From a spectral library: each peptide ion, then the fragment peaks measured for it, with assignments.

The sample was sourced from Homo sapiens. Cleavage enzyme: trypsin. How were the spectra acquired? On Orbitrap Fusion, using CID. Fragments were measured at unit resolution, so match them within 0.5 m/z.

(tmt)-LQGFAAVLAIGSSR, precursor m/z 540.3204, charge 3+
248.24  396
262.24  453
349.16  2207 <y3>
368.22  1279
373.29  374
375.42  574
376.24  3203
377.21  500
388.27  510
397.19  527
406.21  5322 <y4>
407.31  601 <y4 13C>
409.34  1047 <b6++>
415.14  1287
417.71  615
420.31  580
433.65  1635
442.77  389
448.23  504
451.32  327
458.67  3679 <b7++>
459.52  378
460.48  567
473.43  361
474.16  667
475.18  2739
476.06  602
477.89  559
480.12  518
484.34  318
485.30  405
486.23  467
491.46  351
492.59  311
494.12  524
495.96  609
499.80  367
500.59  544
502.04  324
504.08  704
505.15  326
506.16  341
507.21  695
508.83  545
509.90  604
513.37  433
514.41  450
515.20  4805 <b8++>
516.31  3994
519.07  3481
520.33  722
522.18  3694
523.15  1041
524.16  724
525.06  897
527.33  545
528.36  3755 <b3>
529.22  479 <b3 13C>
531.55  2549
533.64  423
534.29  511
549.93  435
550.88  6299 <b9++>
569.48  409
572.89  6475
575.32  307
576.36  316
585.52  312
588.35  1345
590.23  2020 <y6>
591.29  403 <y6 13C>
593.72  1323
598.40  583
601.98  305
603.99  455
606.41  522
607.40  10000 <b10++>
613.22  707
618.53  384
622.41  5723
626.14  540
634.00  450
635.94  6499 <b11++>
651.73  437
658.55  388
663.24  507
666.30  586
670.03  407
670.88  382
672.72  383
673.59  352
679.39  2080 <b12++>
703.40  833 <y7>
704.42  350 <y7 13C>
713.94  379
722.92  355
786.20  370
817.40  410 <b6>
884.44  577
916.65  639
How sure: confident, 99%

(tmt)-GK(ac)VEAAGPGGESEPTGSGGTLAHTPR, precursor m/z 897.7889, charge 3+
373.26  1274 <y3>
455.34  753
457.35  915 <b2>
510.32  2900 <y4>
556.14  1199
557.03  755
581.17  3025 <y5>
586.26  958
593.34  695
596.04  746
603.91  1126
612.94  1276 <b11++>
613.91  933
617.49  4863 <y13-H2O++>
626.53  7876 <y13++>
647.29  728
673.07  829
685.40  3660 <b4>
703.05  1376
711.85  664 <b13-H2O++>
717.18  703
734.61  787 <y15++>
740.33  1285
756.40  3379 <b5>
757.37  1300 <b5 13C>
760.42  675 <b14-H2O++>
781.07  875
785.93  786
795.30  880 <y7>
799.35  733
801.63  731
812.89  720
826.68  663
827.64  10000 <y17++ or b6>
831.15  946
834.36  721
850.91  889
852.25  1064
853.45  735
854.45  1129
858.45  890
859.79  782
861.81  1251
862.54  684
863.43  756
864.40  938
865.39  681
866.08  1399
867.02  2139
871.05  1210
874.03  1779
874.87  1075
875.99  1047
877.01  6133
879.27  1481
880.22  6660
881.47  2966
883.65  1583
884.73  8979 <b7>
886.46  1689
889.16  1851
909.48  1654 <y9>
923.86  687
933.07  2847 <y20++>
933.77  1063
960.14  769
962.68  709
968.56  1216 <y21++>
977.19  679
977.90  709
980.54  898
996.71  1049 <y10>
1038.17  691
1038.80  1523 <b9>
1039.53  808
1053.56  2079 <y11>
1054.63  737 <y11 13C>
1056.40  709 <b21++>
1077.25  828
1082.79  797
1151.48  1385
1154.58  1205 <y12>
1159.82  1205
1160.50  1119 <b23++>
1161.12  1844
1210.60  2607 <b24++>
1211.46  773
1224.74  2306 <b11>
1225.76  1567 <b11 13C>
1233.61  964
1234.48  676
1251.71  8594 <y13>
1252.75  3970 <y13 13C>
1253.64  1340
1267.84  905
1311.66  1071 <b12>
1422.74  830 <b13-H2O>
1440.79  4746 <b13>
1441.81  3464 <b13 13C>
1467.81  972 <y15>
How sure: confident, 99%

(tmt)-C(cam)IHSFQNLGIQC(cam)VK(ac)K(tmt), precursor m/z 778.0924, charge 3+
375.37  299
376.29  2751 <y1>
377.39  232 <y1 13C>
399.19  533
403.18  363
458.42  1047
467.32  735
501.75  870 <b6++>
503.29  289 <b2>
523.46  252
545.17  275
545.79  237
546.39  3877 <y2>
547.30  461 <y2 13C>
550.44  244
558.11  291
558.86  3215 <b7++>
563.25  550
564.21  376
601.39  1431
608.77  506
615.44  4504 <b8++>
616.37  433
629.11  285
630.32  10000
631.28  450
633.70  251
635.19  841 <b9-H2O++>
640.30  757 <b3>
643.95  6387 <b9++>
645.65  2627 <y3>
652.39  369
663.32  506
665.87  535
677.44  461
686.44  1678
691.88  1030
700.45  6201 <b10++>
701.70  305
708.78  627
715.12  238
721.23  422
727.65  563
729.88  355
742.19  365
745.22  1401
746.67  235
747.73  300
750.49  578
751.66  543
753.93  358
755.50  1306 <b11-H2O++>
756.39  333
757.10  626
758.29  280
760.16  2710
762.14  598
763.17  266
764.46  4436 <b11++>
765.78  623
766.57  696
767.36  247
769.05  525
769.93  340
788.66  344
799.04  938
804.72  236
805.67  4023 <y4>
830.49  592
835.82  545
840.07  317
844.53  2258 <b12++>
848.57  1892
874.31  282
879.57  379
885.49  407
894.12  2544 <b13++>
902.28  240
904.71  258
915.39  637
916.53  818 <y5-NH3>
933.56  3621 <y5>
934.58  816 <y5 13C>
970.42  368
979.23  4539 <b14++>
992.67  420
1002.56  509 <b6>
1035.71  227
1046.75  718 <y6>
1103.90  2559 <y7>
1116.49  268 <b7>
1163.85  263
1180.80  256
1216.78  290 <y8>
1229.97  662
1286.69  231 <b9>
1397.72  522
1398.86  515
1399.84  886 <b10>
1400.92  651 <b10 13C>
How sure: confident, 99%